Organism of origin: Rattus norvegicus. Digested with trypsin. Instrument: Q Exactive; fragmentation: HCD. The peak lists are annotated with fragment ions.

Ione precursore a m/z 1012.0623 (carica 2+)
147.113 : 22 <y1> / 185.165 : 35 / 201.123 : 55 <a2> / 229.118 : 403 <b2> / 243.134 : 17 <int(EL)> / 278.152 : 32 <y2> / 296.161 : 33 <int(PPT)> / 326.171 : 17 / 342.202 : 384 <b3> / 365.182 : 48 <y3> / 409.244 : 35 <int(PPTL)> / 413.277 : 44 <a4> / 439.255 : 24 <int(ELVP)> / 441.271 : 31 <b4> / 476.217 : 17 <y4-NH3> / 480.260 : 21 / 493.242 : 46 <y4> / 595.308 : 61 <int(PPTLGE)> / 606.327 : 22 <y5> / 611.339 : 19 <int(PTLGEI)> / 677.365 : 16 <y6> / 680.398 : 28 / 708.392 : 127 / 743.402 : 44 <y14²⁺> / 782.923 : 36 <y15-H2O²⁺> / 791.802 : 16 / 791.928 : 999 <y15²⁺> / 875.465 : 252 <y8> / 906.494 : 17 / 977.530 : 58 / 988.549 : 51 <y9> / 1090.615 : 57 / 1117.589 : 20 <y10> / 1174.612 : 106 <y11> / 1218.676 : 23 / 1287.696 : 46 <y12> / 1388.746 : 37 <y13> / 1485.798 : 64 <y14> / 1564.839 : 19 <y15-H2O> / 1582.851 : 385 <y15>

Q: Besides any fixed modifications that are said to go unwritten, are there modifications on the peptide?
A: Negative.

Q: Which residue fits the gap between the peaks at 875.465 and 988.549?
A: Gap of 113.084 observed, consistent with residue mass 113.084 for leucine or isoleucine (L/I).

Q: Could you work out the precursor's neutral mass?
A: By the relation M = (m/z − 1.00728) × 2, M is 2022.110 Da.

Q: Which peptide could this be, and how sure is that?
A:
1) VELVPPTLGEIPTAIQSMK (prob. 99%)

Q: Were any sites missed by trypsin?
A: No missed sites.